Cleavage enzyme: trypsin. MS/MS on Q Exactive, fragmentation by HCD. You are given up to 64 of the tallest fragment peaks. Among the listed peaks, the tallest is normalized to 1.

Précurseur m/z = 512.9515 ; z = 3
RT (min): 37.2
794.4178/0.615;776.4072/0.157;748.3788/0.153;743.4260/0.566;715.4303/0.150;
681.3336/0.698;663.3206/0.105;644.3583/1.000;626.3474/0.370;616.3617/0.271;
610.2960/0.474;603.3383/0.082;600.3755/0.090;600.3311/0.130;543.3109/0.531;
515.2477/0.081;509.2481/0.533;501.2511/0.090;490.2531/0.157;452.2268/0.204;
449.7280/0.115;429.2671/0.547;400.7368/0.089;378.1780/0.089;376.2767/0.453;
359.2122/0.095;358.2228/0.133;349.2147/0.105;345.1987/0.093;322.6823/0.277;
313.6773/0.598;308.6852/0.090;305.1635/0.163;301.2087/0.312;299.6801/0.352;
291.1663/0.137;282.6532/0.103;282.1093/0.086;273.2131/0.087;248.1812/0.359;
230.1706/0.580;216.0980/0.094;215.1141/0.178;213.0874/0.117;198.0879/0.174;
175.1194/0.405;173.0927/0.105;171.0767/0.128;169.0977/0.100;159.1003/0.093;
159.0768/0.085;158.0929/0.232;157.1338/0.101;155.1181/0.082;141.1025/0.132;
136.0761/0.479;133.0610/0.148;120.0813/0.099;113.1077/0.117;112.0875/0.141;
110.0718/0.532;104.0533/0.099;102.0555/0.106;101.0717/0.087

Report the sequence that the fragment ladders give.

The 3+ precursor ion, m/z 512.9515, has neutral mass 1535.833 Da.

From a start of water plus a proton (19.018), the y ions read from the C-terminal end:
y1 175.1194: +156.1016 = R
y? 452.2268: +277.1074 = a gap (could be N + Y, in either order)
y? 509.2481: +57.0213 = G
y? 610.2960: +101.0479 = T
y? 681.3336: +71.0376 = A
y? 794.4178: +113.0842 = L/I
From the last y ion up to MH+: 742.42 = a gap that this step does not resolve

b ladder, starting at 1.007 for a proton, read from the N-terminus:
b1 301.2087: +300.2014 = A with the terminal +229.16
b2 429.2671: +128.0584 = Q
b3 543.3109: +114.0438 = N
b4 644.3583: +101.0474 = T
b5 743.4260: +99.0677 = V

From these steps alone: (+229.16)-AQNTVLATG{277.1074}R. Read L as L or I.

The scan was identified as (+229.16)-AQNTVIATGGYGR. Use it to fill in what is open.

The gap of 277.1074 is GYG, calculated 277.106.
Total: 1535.826 Da calculated, 1535.833 Da from the precursor.

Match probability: 99%
Peak identities: 644.3583 is b4 | 681.3336 is y7 | 794.4178 is y8 | 230.1706 is tag ion | 743.4260 is b5 | 429.2671 is b2 | 509.2481 is y5 | 543.3109 is b3 | 136.0761 is imm(Y) | 610.2960 is y6 | 175.1194 is y1 | 626.3474 is b4-H2O | 301.2087 is b1 | 616.3617 is a4 | 158.0929 is y1-NH3 | 452.2268 is y4 | 215.1141 is y2-NH3 | 198.0879 is int. NT-H2O | 776.4072 is y8-H2O | 715.4303 is a5 | 112.0875 is imm(R-NH3) | 663.3206 is y7-H2O | 173.0927 is int. AT | 216.0980 is int. NT | 378.1780 is y3-NH3 | 101.0717 is imm(Q) | 273.2131 is a1 | 159.0768 is int. TG